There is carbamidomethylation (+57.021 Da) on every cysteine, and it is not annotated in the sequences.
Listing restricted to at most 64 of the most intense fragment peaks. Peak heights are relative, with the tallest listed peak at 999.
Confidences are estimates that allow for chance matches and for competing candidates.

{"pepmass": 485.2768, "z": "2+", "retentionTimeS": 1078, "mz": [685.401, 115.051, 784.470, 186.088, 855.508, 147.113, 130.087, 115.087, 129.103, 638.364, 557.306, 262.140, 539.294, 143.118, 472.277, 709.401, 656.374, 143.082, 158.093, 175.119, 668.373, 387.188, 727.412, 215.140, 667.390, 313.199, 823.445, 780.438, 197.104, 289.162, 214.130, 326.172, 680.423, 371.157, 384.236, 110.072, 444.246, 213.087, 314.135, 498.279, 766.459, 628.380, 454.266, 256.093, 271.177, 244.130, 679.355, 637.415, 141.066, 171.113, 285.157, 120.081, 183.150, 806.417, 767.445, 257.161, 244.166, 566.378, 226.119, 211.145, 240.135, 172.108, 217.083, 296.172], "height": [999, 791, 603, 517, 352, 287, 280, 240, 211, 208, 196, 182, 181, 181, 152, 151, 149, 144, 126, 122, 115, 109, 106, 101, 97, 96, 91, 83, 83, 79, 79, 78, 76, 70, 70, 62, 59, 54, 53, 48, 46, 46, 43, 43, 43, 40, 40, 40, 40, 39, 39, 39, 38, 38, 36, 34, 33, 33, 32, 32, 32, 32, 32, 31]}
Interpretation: [Carbamyl]-AAVGRPLDK
ID confidence: high
Formula: C41H72N14O13; Error: -1.3 ppm; Share of listed intensity explained: 68%; Backbone bonds with an ion: 7 of 8; Organism: Homo sapiens; Precursor neutral mass: 968.539 Da
Ion assignments: 685.401 y6 | 115.051 b1 | 784.470 y7 | 186.088 b2 | 855.508 y8 | 147.113 y1 | 130.087 y1-NH3 | 129.103 y1-H2O | 262.140 y2 | 143.118 int. AV-CO | 472.277 y4 | 158.093 a2 | 668.373 y6-NH3 | 667.390 y6-H2O | 313.199 int. VGR | 823.445 b8 | 289.162 b6-H2O²⁺ | 214.130 int. GR | 326.172 int. PLD | 384.236 int. AVGR | 498.279 b5 | 766.459 y7-H2O | 628.380 y5 | 454.266 y4-H2O | 244.130 y2-H2O | 171.113 int. AV | 285.157 b3 | 183.150 int. PL-CO | 806.417 b8-NH3 | 767.445 y7-NH3 | 257.161 a3 | 211.145 int. PL

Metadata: Species sampled: Homo sapiens. Digestion: trypsin. Fragmentation | HCD.